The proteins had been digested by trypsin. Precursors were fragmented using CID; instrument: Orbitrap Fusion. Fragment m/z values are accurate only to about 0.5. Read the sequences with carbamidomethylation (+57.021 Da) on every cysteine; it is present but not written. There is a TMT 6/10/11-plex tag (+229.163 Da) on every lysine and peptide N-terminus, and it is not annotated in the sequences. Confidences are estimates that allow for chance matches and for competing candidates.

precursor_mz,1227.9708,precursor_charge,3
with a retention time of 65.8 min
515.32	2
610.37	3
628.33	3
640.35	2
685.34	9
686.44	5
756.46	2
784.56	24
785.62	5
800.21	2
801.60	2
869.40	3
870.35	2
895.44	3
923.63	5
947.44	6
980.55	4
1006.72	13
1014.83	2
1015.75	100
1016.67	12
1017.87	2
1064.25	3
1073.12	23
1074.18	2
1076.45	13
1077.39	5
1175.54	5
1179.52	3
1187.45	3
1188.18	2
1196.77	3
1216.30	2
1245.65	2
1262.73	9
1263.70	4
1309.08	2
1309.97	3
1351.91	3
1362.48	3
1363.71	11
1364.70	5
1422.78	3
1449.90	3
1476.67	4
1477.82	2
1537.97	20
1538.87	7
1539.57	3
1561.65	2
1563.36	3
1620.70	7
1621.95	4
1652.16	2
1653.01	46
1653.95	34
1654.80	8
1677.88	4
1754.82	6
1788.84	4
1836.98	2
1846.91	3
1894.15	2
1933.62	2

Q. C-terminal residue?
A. R, that is, arginine.

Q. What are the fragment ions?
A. 640.35 [y6] | 800.21 [y7] | 947.44 [y8] | 1076.45 [y9] | 1175.54 [y10] | 1262.73 [y11] | 1363.71 [y12] | 1476.67 [y13] | 1620.70 [y15] | 1788.84 [y17] | 923.63 [y18²⁺] | 1015.75 [y20²⁺] | 1073.12 [y21²⁺] | 1351.91 [y26²⁺] | 1449.90 [y28²⁺] | 515.32 [b3] | 628.33 [b4] | 685.34 [b5] | 784.56 [b6] | 980.55 [b8] | 1196.77 [b10] | 1309.97 [b11] | 1422.78 [b12] | 1537.97 [b13] | 1653.01 [b14] | 1836.98 [b16] | 1894.15 [b17] | 1006.72 [y20-H2O²⁺] | 686.44 [b5 M+1] | 785.62 [b6 M+1] | 1077.39 [y9 M+1] | 1263.70 [y11 M+1] | 1364.70 [y12 M+1] | 1477.82 [y13 M+1] | 1538.87 [b13 M+1] | 1653.95 [b14 M+1]

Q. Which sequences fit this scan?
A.
* VVSIGVPVSELLDDPSGPAGSLTSVEFCGGTHLR (confidence 0.99)

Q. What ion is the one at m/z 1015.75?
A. That peak, m/z 1015.75, is y20²⁺: the last 20 residues (PSGPAGSLTSVEFCGGTHLR), charge 2+.

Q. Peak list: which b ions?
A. b3, b4, b5, b6, b8, b10, b11, b12, b13, b14, b16 and b17.